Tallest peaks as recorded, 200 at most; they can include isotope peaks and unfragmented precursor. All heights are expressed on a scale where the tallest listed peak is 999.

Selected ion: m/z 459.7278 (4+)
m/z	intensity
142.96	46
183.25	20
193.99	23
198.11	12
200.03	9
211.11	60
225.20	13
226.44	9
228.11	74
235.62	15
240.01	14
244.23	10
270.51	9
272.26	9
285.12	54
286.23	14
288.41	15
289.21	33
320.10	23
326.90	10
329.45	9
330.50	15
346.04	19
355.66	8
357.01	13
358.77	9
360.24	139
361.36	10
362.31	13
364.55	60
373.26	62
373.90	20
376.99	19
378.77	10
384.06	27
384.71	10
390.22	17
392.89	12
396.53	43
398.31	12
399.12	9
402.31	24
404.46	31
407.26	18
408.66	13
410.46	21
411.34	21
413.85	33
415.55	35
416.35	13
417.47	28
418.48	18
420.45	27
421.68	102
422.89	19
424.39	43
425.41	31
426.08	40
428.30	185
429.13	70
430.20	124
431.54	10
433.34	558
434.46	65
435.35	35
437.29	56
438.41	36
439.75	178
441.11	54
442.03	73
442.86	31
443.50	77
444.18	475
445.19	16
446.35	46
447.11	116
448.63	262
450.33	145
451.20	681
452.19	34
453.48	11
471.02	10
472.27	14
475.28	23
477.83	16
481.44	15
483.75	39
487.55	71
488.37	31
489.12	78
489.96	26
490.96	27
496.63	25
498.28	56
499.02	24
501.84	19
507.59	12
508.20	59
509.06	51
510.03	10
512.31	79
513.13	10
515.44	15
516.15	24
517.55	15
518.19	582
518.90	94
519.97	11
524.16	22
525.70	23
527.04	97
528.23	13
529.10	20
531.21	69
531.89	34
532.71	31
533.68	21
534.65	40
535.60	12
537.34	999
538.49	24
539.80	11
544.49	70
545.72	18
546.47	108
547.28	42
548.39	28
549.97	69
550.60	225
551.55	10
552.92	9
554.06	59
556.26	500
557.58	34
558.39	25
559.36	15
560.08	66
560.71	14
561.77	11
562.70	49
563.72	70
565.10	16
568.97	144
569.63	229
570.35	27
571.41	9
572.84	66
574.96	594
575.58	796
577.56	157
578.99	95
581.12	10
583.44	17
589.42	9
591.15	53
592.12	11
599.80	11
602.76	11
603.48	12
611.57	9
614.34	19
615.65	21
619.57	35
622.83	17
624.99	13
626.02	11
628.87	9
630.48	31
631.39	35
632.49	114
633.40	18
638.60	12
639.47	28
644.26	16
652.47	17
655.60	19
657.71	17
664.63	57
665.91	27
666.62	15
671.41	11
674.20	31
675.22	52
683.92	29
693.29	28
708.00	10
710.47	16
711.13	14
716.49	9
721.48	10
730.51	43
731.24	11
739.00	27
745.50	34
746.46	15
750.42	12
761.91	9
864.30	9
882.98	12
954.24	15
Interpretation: LNSH[Carbamidomethyl]M[Oxidation]NALHLGSQANR
Assignment confidence: uncertain, 45%
Lower-ranked matches: LNSHM[Oxidation]NALH[Carbamidomethyl]LGSQANR (outside chance, 10%); [Carbamidomethyl]-LNSHM[Oxidation]NALHLGSQANR (outside chance, 10%)
Annotation (top candidate):
289.21 y(2)
360.24 y(3)
575.58 y(5)
632.49 y(6)
745.50 y(7)
546.47 b(9)++
450.33 b(12)+++
421.68 b(11)+++ or b(7)++
537.34 y(14)+++ or b(9)-H2O++
361.36 y(3) iso1
633.40 y(6) iso1
746.46 y(7) iso1

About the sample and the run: Sample organism: Homo sapiens. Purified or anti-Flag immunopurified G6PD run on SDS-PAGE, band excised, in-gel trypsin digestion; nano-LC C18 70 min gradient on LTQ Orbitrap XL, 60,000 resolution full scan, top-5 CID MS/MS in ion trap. Conditions of this sample: genotype: G6PD site-specific acetyl-lysine K89; extract: in-gel trypsin digest of G6PD band. Digestion: trypsin. Tandem mass spectra were obtained by CID. Low-resolution MS/MS; allow 0.5 m/z on fragment masses.